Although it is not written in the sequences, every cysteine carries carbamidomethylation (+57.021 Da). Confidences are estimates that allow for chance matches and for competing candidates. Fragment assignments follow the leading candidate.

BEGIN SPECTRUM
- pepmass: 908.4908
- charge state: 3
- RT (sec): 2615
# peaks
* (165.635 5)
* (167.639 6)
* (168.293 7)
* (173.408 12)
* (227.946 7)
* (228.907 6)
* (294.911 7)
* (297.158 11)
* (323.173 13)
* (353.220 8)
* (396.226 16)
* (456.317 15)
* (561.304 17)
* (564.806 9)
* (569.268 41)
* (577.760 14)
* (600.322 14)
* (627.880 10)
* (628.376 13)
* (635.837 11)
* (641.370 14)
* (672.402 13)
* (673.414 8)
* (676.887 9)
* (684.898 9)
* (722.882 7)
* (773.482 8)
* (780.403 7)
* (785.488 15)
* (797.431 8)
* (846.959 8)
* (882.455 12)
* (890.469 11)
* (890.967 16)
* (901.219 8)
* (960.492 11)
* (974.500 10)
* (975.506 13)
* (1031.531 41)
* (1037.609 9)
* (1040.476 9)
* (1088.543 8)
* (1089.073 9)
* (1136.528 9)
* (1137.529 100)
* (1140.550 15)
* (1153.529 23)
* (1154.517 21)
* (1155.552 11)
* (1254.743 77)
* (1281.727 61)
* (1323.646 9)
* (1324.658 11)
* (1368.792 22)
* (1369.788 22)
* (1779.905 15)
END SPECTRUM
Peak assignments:
456.32 y(4)+
773.48 y(7)+ +AFV
1037.61 y(9)+ +TY
1281.73 y(11)+ +PF
641.37 y(11)++
676.89 y(12)++ +A
846.96 y(16)++
797.43 b(8)+
960.49 b(9)+ +Y
1031.53 b(10)+ +A
564.81 b(11)++ +P
600.32 b(12)++ +A
635.84 b(13)++ +A
Peptide: GGYVAHVLYAPAATAPFTYAFVPVIK
Probability: 90%
Also possible: none in contention
Monoisotopic mass: 2722.4523 Da | Matched intensity: 24% | Taxon: Ferrimicrobium acidiphilum | Measured neutral mass: 2722.451 Da | Peptide ends: one end was not made by the enzyme | Residues whose order the peaks leave open: G1-L8, P16-F17, T18-Y19, A20-V22, P23-K26

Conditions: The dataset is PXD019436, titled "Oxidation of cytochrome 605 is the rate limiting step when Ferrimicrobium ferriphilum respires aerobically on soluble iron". The sample is from Ferrimicrobium acidiphilum DSM 19497. Sample details: strain: DSM 19497; material: cells. Peptides were produced with trypsin as the protease. Mass spectrometer Orbitrap Fusion, fragmentation HCD.